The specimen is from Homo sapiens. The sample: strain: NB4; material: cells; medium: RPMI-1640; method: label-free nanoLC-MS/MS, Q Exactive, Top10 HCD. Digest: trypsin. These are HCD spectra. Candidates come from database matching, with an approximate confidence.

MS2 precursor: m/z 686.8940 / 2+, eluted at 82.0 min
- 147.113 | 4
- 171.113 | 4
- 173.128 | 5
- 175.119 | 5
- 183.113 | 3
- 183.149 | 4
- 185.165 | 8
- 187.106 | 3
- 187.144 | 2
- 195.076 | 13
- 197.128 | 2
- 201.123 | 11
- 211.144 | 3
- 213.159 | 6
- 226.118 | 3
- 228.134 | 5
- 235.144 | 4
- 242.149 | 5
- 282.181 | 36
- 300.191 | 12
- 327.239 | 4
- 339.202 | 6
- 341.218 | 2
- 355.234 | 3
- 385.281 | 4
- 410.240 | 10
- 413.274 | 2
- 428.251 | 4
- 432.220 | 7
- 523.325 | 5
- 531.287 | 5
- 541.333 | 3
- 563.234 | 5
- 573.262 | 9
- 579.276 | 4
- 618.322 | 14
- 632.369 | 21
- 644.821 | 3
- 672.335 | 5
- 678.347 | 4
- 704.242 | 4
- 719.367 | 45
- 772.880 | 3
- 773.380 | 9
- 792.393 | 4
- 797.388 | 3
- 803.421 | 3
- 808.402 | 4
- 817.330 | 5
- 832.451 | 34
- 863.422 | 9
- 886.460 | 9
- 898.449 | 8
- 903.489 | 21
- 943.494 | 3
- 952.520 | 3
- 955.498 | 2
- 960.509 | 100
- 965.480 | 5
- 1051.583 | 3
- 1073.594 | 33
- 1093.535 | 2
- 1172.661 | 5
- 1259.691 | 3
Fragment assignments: y_1 +R 175.119 | y_3 +QQ(+0.98) 432.220 | y_4 +V 531.287 | y_5 +S 618.322 | y_6 +T 719.367 | y_7 +I 832.451 | y_8 +A 903.489 | y_9 +G 960.509 | y_10 +L 1073.594 | y_11 +V 1172.661 | y_12 +S 1259.691 | b_2 +LS 201.123 | b_3 +V 300.191 | b_4 +L 413.274 | b_6 +GA 541.333 | y_8-17 886.460 | b_2-18 183.113 | b_3-18 282.181 | b_6-18 523.325 | a_2 173.128 | a_4 385.281 | int LG 171.113 | int VL-28 185.165 | int SV 187.106 | int VL 213.159 | int VQ 228.134 | int LGA 242.149 | int VLGA 341.218 | int LGAI 355.234
Ranking:
* LSVLGAITSVQQ(+0.98)R (confidence 50%)
* LSVLGAITSVQ(+0.98)QR (confidence 45%)
Source protein: Eukaryotic peptide chain release factor subunit 1 (ETF1, P62495) | Residues: 69-81 | Taxon: Homo sapiens | Neutral mass: 1371.773 Da